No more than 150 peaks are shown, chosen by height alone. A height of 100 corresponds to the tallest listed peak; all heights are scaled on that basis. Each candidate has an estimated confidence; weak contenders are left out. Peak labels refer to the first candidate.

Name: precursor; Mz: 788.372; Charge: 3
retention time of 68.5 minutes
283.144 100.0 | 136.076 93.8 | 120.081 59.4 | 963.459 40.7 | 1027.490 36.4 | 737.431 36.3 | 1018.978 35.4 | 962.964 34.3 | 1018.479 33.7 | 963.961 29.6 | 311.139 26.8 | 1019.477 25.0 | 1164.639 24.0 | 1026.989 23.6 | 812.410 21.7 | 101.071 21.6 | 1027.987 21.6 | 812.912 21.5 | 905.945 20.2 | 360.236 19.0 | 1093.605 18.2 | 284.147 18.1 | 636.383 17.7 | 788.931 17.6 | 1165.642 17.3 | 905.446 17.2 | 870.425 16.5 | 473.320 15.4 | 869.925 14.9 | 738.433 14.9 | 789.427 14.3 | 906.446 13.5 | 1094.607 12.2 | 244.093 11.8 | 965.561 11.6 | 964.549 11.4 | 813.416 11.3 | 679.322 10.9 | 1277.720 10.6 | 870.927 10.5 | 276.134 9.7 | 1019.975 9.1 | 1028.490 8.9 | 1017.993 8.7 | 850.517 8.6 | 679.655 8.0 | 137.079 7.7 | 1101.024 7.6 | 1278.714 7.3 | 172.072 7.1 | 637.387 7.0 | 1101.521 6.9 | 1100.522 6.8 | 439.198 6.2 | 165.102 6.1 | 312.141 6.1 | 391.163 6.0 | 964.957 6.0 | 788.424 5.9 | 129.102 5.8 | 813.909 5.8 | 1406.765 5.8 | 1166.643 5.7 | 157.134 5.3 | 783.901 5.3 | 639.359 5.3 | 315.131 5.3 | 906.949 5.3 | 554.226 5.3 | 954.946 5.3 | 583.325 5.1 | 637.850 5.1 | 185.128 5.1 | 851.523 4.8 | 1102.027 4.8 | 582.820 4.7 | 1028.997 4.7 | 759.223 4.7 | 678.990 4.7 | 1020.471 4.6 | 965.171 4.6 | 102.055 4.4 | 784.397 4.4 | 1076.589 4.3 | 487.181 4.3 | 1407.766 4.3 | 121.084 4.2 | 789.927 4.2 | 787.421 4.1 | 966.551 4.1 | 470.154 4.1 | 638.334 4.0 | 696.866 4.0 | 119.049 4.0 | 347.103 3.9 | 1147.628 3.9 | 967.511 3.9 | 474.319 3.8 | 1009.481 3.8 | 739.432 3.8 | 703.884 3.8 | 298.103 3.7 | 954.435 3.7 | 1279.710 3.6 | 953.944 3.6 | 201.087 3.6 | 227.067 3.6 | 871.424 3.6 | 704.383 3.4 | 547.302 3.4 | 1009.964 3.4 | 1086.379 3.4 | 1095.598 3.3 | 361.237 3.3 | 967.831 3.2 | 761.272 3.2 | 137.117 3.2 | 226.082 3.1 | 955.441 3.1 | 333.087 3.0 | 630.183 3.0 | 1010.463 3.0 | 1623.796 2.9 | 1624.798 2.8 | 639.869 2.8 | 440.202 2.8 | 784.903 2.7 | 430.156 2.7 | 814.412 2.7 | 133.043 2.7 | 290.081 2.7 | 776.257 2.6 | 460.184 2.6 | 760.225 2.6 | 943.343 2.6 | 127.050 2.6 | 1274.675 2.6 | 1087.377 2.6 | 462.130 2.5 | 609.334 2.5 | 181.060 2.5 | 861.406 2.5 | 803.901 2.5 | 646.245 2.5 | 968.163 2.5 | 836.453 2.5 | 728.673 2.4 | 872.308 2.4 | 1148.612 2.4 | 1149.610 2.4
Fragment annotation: 360.236 -> y3 | 473.320 -> y4 | 636.383 -> y5 | 737.431 -> y6 | 850.517 -> y7 | 964.549 -> y8 | 1093.605 -> y9 | 547.302 -> y9^2 | 1164.639 -> y10 | 582.820 -> y10^2 | 1277.720 -> y11 | 639.359 -> y11^2 | 1406.765 -> y12 | 703.884 -> y12^2 | 783.901 -> y13^2 | 1623.796 -> y14 | 812.410 -> y14^2 | 869.925 -> y15^2 | 905.446 -> y16^2 | 962.964 -> y17^2 | 1026.989 -> y18^2 | 1100.522 -> y19^2 | 311.139 -> b2 | 439.198 -> b3 | 554.226 -> b4 | 1086.379 -> b9 | 129.102 -> y1-H2O | 803.901 -> y14-NH3^2 | 861.406 -> y15-NH3^2 | 953.944 -> y17-H2O^2 | 1017.993 -> y18-H2O^2 | 1018.479 -> y18-NH3^2 | 283.144 -> a2 | 157.134 -> int. LA-CO | 185.128 -> int. LA | 201.087 -> int. AE | 244.093 -> int. QD | 276.134 -> int. FQ | 290.081 -> int. C[Carbamidomethyl]E | 315.131 -> int. QDA | 333.087 -> int. DGC[Carbamidomethyl] | 347.103 -> int. GC[Carbamidomethyl]E | 391.163 -> int. FQD | 430.156 -> int. QDAD | 460.184 -> int. GC[Carbamidomethyl]EL | 462.130 -> int. DGC[Carbamidomethyl]E | 101.071 -> imm(Q) | 102.055 -> imm(E) | 120.081 -> imm(F) | 133.043 -> imm(C(cam)) | 136.076 -> imm(Y) | 121.084 -> imm(F)+i | 137.079 -> imm(Y)+i | 284.147 -> a2+i | 312.141 -> b2+i | 361.237 -> y3+i | 440.202 -> b3+i | 474.319 -> y4+i | 583.325 -> y10^2+i | 637.387 -> y5+i | 704.383 -> y12^2+i | 738.433 -> y6+i | 739.432 -> y6+2i | 784.397 -> y13^2+i | 784.903 -> y13^2+2i | 812.912 -> y14^2+i | 813.416 -> y14^2+2i | 851.523 -> y7+i | 870.425 -> y15^2+i | 870.927 -> y15^2+2i | 871.424 -> y15^2+3i | 905.945 -> y16^2+i | 906.446 -> y16^2+2i | 906.949 -> y16^2+3i | 963.459 -> y17^2+i | 963.961 -> y17^2+2i | 1018.978 -> y18-NH3^2+i | 1019.477 -> y18-NH3^2+2i | 1019.975 -> y18-NH3^2+3i | 1027.490 -> y18^2+i | 1027.987 -> y18^2+2i | 1028.490 -> y18^2+3i | 1087.377 -> b9+i | 1094.607 -> y9+i | 1101.024 -> y19^2+i | 1101.521 -> y19^2+2i | 1102.027 -> y19^2+3i | 1165.642 -> y10+i | 1166.643 -> y10+2i | 1278.714 -> y11+i | 1279.710 -> y11+2i | 1407.766 -> y12+i | 1624.798 -> y14+i
ID: YFQDADGC[Carbamidomethyl]ELAENITYLGRK [99%]
PTMs: carbamidomethylation on C8; Intensity explained: 83%; Bond coverage: 17 of 19; Protein: CWF19-like protein 1 (CWF19L1, Q69YN2); Location: 80-99; Species: Homo sapiens; Measured neutral mass: 2362.094 Da

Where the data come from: Taxonomy: Homo sapiens. Sample conditions: extract: whole proteome; method: triplex SILAC (light/medium/heavy), basic reversed-phase fractionation, Q Exactive; silac mix: light DMSO, medium lenalidomide 1 uM, heavy lenalidomide 10 uM; fraction: 09. Enzymatic digestion was performed using trypsin. Spectra were acquired by HCD fragmentation.